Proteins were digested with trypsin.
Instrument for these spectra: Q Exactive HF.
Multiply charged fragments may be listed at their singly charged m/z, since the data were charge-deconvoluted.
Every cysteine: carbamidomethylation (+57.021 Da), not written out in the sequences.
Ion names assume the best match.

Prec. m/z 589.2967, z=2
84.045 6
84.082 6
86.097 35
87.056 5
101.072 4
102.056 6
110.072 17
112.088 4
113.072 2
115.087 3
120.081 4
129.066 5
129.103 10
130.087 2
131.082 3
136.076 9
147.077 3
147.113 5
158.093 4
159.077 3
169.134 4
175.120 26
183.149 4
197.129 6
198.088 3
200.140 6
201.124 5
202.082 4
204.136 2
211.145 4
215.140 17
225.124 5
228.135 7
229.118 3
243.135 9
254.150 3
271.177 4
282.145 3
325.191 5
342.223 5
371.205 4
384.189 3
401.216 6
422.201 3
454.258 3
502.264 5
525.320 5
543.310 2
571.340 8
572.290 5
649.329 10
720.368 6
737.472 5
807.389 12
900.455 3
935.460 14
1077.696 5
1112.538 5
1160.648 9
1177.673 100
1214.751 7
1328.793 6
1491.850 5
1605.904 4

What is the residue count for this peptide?
It contains 11 residues.

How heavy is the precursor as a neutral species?
The value is 1176.579 Da, the product of (m/z − 1.00728) and 2.

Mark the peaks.
175.120 (y1), 401.216 (y3), 502.264 (y4), 649.329 (y5), 720.368 (y6), 935.460 (y9), 243.135 (b2), 158.093 (y1-NH3), 384.189 (y3-NH3), 225.124 (b2-H2O), 282.145 (b3-H2O), 102.056 (a1), 215.140 (a2), 84.045 (immonium E-H2O), 86.097 (immonium L/I), 112.088 (immonium R-NH3), 120.081 (immonium F)

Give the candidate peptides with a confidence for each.
ELGASAFTPER (99%)